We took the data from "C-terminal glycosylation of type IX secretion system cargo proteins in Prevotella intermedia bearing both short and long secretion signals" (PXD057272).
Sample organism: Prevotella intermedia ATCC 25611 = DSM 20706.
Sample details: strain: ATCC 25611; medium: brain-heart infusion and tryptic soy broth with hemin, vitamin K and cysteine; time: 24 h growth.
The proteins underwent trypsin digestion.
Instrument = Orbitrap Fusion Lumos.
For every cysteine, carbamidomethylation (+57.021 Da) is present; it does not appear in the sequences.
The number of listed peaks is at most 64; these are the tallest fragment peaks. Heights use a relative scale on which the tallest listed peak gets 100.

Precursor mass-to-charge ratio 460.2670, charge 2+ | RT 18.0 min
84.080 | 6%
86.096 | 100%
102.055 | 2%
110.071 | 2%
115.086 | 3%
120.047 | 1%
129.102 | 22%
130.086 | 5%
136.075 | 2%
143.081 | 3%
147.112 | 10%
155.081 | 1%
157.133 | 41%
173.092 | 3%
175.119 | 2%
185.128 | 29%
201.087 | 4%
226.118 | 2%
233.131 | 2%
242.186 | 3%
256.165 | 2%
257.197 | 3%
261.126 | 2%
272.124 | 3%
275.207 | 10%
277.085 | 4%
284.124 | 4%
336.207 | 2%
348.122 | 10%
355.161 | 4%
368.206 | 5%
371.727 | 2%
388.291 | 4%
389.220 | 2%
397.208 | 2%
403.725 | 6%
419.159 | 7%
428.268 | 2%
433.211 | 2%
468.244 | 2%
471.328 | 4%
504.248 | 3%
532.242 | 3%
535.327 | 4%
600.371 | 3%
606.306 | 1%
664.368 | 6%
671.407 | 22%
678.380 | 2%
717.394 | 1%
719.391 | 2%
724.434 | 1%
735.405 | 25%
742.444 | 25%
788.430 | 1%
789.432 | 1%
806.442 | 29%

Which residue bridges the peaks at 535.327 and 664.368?
That is a gap of 129.041, so it matches glutamate (E) (residue mass 129.043).

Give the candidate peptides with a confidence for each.
IAAEM[Oxidation]IKK
ID confidence: 99%
Alternatives: none close

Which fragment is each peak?
y1 +K 147.112
y2 +K 275.207
y3 +I 388.291
y4 +M[Oxidation] 535.327
y5 +E 664.368
y6 +A 735.405
y6++ 368.206
y7 +A 806.442
y7++ 403.725
b2 +IA 185.128
b3 +A 256.165
b5 +EM[Oxidation] 532.242
y1-H2O 129.102
y1-NH3 130.086
y2-H2O 257.197
y4-CH4SO 471.328
y5-CH4SO 600.371
y6-CH4SO 671.407
y6-H2O 717.394
y6-CH4SO++ 336.207
y7-CH4SO 742.444
y7-H2O 788.430
y7-CH4SO++ 371.727
b5-CH4SO 468.244
a2 157.133
a5 504.248
parent-CH4SO++ 428.268
int AA-CO 115.086
int AA 143.081
int AE-CO 173.092
int AE 201.087
int M[Oxidation]I-CO 233.131
int IK 242.186
int M[Oxidation]I 261.126
int AAE 272.124
int EM[Oxidation] 277.085
int AEM[Oxidation] 348.122
int M[Oxidation]IK 389.220
int AAEM[Oxidation] 419.159
immonium K-NH3 84.080
immonium L/I 86.096
immonium E 102.055

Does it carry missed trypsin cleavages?
Missed cleavage count: 1; located after K7.

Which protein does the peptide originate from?
TonB-dependent receptor (CLI71_08010, A0A2A6EEY0), residues 413 to 420; the same sequence is also encoded elsewhere (other genes: 11).

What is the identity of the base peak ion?
The peak at m/z 86.096 comes from immonium L/I, that is, the immonium ion of leucine or isoleucine.

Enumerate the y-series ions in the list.
y1, y2, y3, y4, y5, y6 and y7.